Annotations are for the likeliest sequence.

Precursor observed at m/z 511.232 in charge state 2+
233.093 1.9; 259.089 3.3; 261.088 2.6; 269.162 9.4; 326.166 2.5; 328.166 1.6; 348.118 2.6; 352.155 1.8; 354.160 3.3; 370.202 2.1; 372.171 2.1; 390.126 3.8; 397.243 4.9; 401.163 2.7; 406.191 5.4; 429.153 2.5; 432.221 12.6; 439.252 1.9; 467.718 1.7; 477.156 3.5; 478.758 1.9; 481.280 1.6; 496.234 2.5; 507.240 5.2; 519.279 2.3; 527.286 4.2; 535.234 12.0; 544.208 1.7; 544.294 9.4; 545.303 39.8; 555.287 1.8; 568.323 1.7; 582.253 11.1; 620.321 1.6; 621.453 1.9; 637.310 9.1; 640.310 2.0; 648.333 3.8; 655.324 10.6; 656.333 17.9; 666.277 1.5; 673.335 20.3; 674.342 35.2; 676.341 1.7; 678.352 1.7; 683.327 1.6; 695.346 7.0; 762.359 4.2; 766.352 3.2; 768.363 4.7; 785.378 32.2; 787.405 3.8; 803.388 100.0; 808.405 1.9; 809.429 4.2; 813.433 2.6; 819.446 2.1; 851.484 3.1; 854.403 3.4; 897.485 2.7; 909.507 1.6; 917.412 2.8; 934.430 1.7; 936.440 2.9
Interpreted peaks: y2 +LH = 269.162; y3 +Y = 432.221; y4 +I = 545.303; y5 +E = 674.342; y6 +E = 803.388; y7 +M = 934.430; y7²⁺ = 467.718; b3 +SME = 348.118; b4 +E = 477.156; y5-H2O = 656.333; y6-H2O = 785.378; internal ME-CO = 233.093; internal EE = 259.089; internal ME = 261.088; internal EEI = 372.171; internal EIY = 406.191; internal EIYL = 519.279; internal EEIY = 535.234
Peptide call: SMEEIYLH
Confidence in the match: 99%
PTMs: none | Cleavages seen: 6 of 7 | Organism: Periconia digitata | Cleavage: one end was not made by the enzyme

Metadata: The sample analysed here came from Periconia digitata. Conditions of this sample: strain: Y3 (CNCM I-4278); material: mycelium. The proteins had been digested by trypsin. The instrument in this experiment was timsTOF Pro.